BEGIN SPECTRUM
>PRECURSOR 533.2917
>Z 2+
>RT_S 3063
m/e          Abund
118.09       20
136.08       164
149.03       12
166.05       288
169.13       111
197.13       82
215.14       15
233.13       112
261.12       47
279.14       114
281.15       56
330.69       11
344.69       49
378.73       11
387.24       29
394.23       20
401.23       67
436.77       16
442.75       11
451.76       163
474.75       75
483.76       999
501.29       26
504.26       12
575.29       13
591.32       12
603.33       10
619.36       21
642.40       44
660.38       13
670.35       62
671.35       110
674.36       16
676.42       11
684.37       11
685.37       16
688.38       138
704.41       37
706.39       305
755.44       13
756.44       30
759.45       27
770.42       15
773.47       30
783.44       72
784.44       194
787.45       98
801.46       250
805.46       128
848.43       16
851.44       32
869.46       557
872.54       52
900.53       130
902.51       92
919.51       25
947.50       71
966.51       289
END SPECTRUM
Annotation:
| m/z | ion |
|---|---|
| 483.76 | y8++ |
| 869.46 | y7 |
| 706.39 | y6 |
| 966.51 | y8 |
| 166.05 | y1 |
| 136.08 | imm. Y |
| 451.76 | y8-CH4SO++ |
| 688.38 | y6-H2O |
| 900.53 | b8 |
| 805.46 | y7-CH4SO |
| 279.14 | y2 |
| 233.13 | internal-PY-CO |
| 169.13 | a2 |
| 787.45 | b7 |
| 902.51 | y8-CH4SO |
| 197.13 | b2 |
| 474.75 | y8-H2O++ |
| 872.54 | a8 |
| 344.69 | y6-H2O++ |
| 261.12 | internal-PY |
| 642.40 | y6-CH4SO |
| 851.44 | y7-H2O |
| 759.45 | a7 |
| 501.29 | parent-CH4SO++ |
| 619.36 | y5 |
| 394.23 | b7++ |
| 674.36 | b6 |
| 770.42 | b7-NH3 |
| 215.14 | y2-CH4SO |
| 575.29 | internal-PYSRA |
| 504.26 | internal-PYSR |
| 603.33 | b5 |
Ranked matches: {"VPYSRALIM(ox)": "99%"}
Modifications: oxidation on M9
Molecular formula: C48H80N12O13S
Bonds covered: 8 of 8
Source protein: Lysoplasmalogenase TMEM86A (TMEM86A, Q8N2M4)
Organism: Homo sapiens
Precursor neutral mass: 1064.569 Da
Order not shown by the fragments: none

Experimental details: Sample species: Homo sapiens. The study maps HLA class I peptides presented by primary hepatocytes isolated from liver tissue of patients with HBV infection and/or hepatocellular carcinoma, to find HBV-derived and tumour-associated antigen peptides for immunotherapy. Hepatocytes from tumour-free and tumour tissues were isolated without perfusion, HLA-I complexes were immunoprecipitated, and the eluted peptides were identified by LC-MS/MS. The sample: extract: HLA-I bound peptides (immunoprecipitation). There was no protease digestion in this experiment. The peptide ions were fragmented by HCD; the mass spectrometer was Orbitrap Fusion Lumos.